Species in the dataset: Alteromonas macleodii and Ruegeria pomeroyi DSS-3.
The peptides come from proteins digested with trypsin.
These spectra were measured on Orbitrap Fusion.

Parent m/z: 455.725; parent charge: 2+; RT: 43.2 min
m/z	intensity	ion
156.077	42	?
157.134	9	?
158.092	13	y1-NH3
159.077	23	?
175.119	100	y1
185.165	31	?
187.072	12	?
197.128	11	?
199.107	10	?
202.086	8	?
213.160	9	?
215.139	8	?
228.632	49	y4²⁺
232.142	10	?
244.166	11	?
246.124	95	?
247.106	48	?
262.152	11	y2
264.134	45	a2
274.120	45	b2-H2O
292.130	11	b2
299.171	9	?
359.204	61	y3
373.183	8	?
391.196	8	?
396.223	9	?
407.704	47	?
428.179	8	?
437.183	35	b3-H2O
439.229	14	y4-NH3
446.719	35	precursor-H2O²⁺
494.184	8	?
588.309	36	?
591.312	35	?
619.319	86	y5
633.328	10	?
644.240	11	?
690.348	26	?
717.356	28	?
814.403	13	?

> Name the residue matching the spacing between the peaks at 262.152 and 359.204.
A residue mass of 97.053, that of proline (P), matches the observed gap of 97.052.

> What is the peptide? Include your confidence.
QYYPPSR (99%)

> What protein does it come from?
Uncharacterized protein (HW564_09850, A0A850LHH2, Ruegeria pomeroyi), residues 8 to 14.

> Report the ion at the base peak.
The peak at m/z 175.119 belongs to y1, i.e. the last residue (R), charge 1+.